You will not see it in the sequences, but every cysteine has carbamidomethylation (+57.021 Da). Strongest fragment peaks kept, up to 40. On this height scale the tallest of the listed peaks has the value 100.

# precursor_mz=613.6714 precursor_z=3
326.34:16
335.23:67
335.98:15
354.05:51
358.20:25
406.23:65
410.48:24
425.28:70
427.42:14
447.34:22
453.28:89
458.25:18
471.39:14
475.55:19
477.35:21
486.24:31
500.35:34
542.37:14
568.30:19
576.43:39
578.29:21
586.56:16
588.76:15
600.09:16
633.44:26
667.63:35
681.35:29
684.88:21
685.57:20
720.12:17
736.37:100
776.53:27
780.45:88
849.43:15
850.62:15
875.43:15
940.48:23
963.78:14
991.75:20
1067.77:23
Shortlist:
1. EELVPVLPLICGLACR, confident
Mods: only the fixed ones
Chemical formula: C81H139N21O23S2
Error: +7.0 ppm
Share of listed intensity explained: 48%
Cleavages seen: 8 of 15
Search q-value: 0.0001
Peak assignments:
326.34:16 [?]
335.23:67 [y2]
335.98:15 [?]
354.05:51 [?]
358.20:25 [?]
406.23:65 [y3]
410.48:24 [?]
425.28:70 [y7²⁺]
427.42:14 [?]
447.34:22 [?]
453.28:89 [b4-H2O]
458.25:18 [?]
471.39:14 [b4]
475.55:19 [?]
477.35:21 [?]
486.24:31 [?]
500.35:34 [?]
542.37:14 [?]
568.30:19 [b5]
576.43:39 [y5]
578.29:21 [?]
586.56:16 [?]
588.76:15 [?]
600.09:16 [?]
633.44:26 [?]
667.63:35 [?]
681.35:29 [?]
684.88:21 [y12²⁺]
685.57:20 [?]
720.12:17 [?]
736.37:100 [y6]
776.53:27 [?]
780.45:88 [b7]
849.43:15 [y7]
850.62:15 [?]
875.43:15 [?]
940.48:23 [?]
963.78:14 [?]
991.75:20 [?]
1067.77:23 [?]

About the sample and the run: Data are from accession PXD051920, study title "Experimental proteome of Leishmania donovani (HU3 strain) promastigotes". Sample organism: Leishmania donovani. The sample: strain: HU3; material: promastigote cells; time: mid-logarithmic growth phase; medium: RPMI with 10% fetal bovine serum and hemin. The peptides come from proteins digested with trypsin. Tandem mass spectra were obtained on LTQ Orbitrap Velos. Expect fragment mass errors of up to 0.5 m/z.